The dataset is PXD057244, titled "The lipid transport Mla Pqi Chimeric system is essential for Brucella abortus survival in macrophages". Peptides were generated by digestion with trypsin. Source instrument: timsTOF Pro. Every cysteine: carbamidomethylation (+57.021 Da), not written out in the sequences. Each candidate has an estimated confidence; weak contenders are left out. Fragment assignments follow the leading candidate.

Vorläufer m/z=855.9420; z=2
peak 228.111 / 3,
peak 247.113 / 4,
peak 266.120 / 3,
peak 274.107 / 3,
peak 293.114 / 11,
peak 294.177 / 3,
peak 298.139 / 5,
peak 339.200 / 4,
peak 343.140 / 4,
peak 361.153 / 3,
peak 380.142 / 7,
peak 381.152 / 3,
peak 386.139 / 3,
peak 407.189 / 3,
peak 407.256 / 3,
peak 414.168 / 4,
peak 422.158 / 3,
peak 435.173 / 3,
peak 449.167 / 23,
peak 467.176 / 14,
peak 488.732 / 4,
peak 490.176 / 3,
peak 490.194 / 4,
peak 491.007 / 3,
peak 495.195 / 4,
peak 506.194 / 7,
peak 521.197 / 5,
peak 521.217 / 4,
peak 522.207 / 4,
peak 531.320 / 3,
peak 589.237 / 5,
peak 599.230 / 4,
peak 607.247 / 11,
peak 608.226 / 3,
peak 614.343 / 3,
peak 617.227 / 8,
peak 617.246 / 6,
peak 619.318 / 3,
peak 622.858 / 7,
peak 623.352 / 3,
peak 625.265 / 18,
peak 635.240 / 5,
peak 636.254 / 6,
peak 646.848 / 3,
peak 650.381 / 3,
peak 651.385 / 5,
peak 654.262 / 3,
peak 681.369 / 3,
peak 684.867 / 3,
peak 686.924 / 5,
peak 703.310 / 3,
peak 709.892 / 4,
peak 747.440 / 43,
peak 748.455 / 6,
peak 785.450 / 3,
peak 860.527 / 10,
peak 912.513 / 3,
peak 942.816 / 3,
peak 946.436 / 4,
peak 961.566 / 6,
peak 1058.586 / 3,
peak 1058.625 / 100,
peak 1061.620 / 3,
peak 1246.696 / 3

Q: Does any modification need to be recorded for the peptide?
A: Negative.

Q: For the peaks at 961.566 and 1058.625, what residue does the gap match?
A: Spacing 97.059 -> proline (P), residue mass 97.053.

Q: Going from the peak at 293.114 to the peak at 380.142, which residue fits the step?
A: The gap amounts to 87.028; the matching residue is serine (S) at residue mass 87.032.

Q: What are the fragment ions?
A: 650.381 y5 | 747.440 y6 | 860.527 y7 | 961.566 y8 | 1058.625 y9 | 622.858 y10^2+ | 709.892 y12^2+ | 293.114 b2 | 380.142 b3 | 467.176 b4 | 614.343 y10-NH3^2+ | 449.167 b4-H2O | 635.240 b5-H2O | 946.436 b8-H2O | 339.200 internal IPQ | 343.140 internal SSW-H2O | 361.153 internal SSW

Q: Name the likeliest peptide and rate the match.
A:
1. EYSSWPTIPQLYVK (very strong)

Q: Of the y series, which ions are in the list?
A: y5, y6, y7, y8, y9, y10 and y12.

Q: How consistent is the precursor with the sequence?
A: The computed m/z is 855.9405; the error is therefore +1.7 ppm.

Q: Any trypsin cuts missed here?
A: Zero missed sites.

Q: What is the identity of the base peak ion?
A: mz=1058.625; ion=y9; description=the last 9 residues (PTIPQLYVK), charge 1+